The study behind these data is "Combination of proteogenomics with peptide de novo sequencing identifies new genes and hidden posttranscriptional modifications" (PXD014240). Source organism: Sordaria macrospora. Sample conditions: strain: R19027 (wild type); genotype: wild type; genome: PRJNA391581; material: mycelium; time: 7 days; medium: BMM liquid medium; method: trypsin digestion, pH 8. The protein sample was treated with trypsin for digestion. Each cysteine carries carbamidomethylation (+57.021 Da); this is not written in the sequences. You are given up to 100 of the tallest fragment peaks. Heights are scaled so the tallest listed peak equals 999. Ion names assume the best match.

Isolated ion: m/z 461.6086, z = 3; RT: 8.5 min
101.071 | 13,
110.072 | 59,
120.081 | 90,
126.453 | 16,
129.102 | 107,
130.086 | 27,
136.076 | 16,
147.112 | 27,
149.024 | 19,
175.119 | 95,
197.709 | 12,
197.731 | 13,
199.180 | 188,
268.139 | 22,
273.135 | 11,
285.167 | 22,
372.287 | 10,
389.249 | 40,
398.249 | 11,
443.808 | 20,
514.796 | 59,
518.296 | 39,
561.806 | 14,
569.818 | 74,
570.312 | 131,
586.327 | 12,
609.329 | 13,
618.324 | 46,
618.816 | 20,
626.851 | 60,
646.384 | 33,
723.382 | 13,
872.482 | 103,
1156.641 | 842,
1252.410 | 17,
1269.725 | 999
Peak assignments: 175.119 y1+ +R, 389.249 y3+ +TI, 518.296 y4+ +E, 646.384 y5+ +K, 872.482 y7+ +PE, 514.796 y8++ +R, 1156.641 y9+ +Q, 1269.725 y10+ +L, 569.818 y9-H2O++, 570.312 y9-NH3++, 626.851 y10-NH3++, 199.180 a2+, 285.167 internal QR, 398.249 internal LQR, 101.071 imm(Q)
Candidate peptides:
#1 ILQRPEKETIR | 99%
Mods: none | Precursor error: -0.1 ppm | Share of listed intensity explained: 82% | Species: Sordaria macrospora | Precursor neutral mass: 1381.804 Da